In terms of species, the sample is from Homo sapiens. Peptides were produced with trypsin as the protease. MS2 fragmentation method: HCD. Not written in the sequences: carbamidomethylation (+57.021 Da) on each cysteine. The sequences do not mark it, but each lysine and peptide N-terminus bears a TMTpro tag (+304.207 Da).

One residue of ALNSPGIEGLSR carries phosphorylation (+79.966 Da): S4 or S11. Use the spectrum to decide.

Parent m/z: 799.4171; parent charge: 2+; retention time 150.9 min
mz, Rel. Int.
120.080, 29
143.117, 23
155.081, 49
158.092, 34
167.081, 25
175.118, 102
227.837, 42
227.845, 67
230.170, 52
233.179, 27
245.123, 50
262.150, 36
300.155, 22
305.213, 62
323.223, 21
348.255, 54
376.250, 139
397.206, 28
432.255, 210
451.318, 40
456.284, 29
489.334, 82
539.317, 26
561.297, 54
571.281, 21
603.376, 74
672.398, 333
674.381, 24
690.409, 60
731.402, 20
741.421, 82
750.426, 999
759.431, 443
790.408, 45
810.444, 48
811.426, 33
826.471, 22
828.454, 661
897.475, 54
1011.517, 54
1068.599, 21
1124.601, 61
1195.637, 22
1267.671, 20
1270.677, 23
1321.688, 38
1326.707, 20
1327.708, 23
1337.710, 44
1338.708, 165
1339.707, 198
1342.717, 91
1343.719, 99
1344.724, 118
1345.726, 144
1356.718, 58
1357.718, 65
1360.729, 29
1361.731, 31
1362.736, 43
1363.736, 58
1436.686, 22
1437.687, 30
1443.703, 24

The modification sits at S4, so the peptide is ALNS[Phospho]PGIEGLSR. A fit to y4 at 432.255, y5 at 561.297 and y8 at 828.454 is obtained with S4 and not with S11.

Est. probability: 0.99
Peak identities:
m/z 155.08: int PG
m/z 158.09: y1-NH3
m/z 175.12: y1
m/z 245.12: y2-NH3
m/z 262.15: y2
m/z 300.16: int GIE
m/z 305.21: intact tag
m/z 348.26: a1
m/z 376.25: b1
m/z 397.21: int PGIE
m/z 432.26: y4
m/z 489.33: b2
m/z 561.30: y5
m/z 603.38: b3
m/z 672.40: b4-H3PO4
m/z 674.38: y6
m/z 731.40: y7
m/z 750.43: precursor-H3PO4++
m/z 790.41: precursor-H2O++
m/z 810.44: y8-H2O
m/z 811.43: y8-NH3
m/z 826.47: b6-H3PO4
m/z 828.45: y8
m/z 897.48: y9-H3PO4
m/z 1011.52: y10-H3PO4
m/z 1068.60: b8-H3PO4
m/z 1124.60: y11-H3PO4